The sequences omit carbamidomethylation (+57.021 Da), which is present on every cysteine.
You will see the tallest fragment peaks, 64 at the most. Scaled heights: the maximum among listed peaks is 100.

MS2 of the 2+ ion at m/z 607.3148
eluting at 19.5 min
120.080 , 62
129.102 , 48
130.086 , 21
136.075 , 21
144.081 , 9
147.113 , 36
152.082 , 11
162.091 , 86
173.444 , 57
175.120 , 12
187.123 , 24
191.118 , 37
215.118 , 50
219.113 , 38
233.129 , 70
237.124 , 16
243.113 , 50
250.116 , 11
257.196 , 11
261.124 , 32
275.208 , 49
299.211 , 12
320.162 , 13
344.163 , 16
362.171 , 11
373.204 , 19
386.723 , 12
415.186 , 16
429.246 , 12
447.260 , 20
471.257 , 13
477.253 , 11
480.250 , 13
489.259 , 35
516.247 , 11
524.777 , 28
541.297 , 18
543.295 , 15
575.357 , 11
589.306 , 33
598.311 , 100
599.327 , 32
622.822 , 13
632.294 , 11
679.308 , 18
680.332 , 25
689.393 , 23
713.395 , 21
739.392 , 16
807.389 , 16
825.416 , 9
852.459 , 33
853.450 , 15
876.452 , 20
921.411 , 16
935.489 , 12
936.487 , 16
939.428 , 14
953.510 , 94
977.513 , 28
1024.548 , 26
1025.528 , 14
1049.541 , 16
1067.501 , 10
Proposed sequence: [Acetyl]-FATYNKGDKK
Probability correct: 0.85
Close rivals: another sequence or form (0.15)
Elemental formula: C55H84N14O17; Monoisotopic mass: 1212.6139 Da; Precursor error: +1.0 ppm; Share of listed intensity explained: 56%; Species: Fusobacterium nucleatum
Fragment ions: y1 147.113 | y2 275.208 | y4 447.260 | y5 575.357 | y6 689.393 | y7 852.459 | y8 953.510 | y8^2 477.253 | y9 1024.548 | b2 261.124 | b3 362.171 | b8 939.428 | b9 1067.501 | y1-H2O 129.102 | y1-NH3 130.086 | y2-H2O 257.196 | y3-NH3 373.204 | y4-H2O 429.246 | y8-H2O 935.489 | y8-NH3 936.487 | b2-H2O 243.113 | b3-H2O 344.163 | b8-H2O 921.411 | a1 162.091 | a2 233.129 | parent-H2O^2 598.311 | immonium F 120.080 | immonium Y 136.075

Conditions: Source organism: Fusobacterium nucleatum subsp. nucleatum ATCC 23726. Sample conditions: strain: ATCC 23726. The protein sample was treated with trypsin for digestion. The peptide ions were fragmented by HCD; the mass spectrometer was Orbitrap Fusion.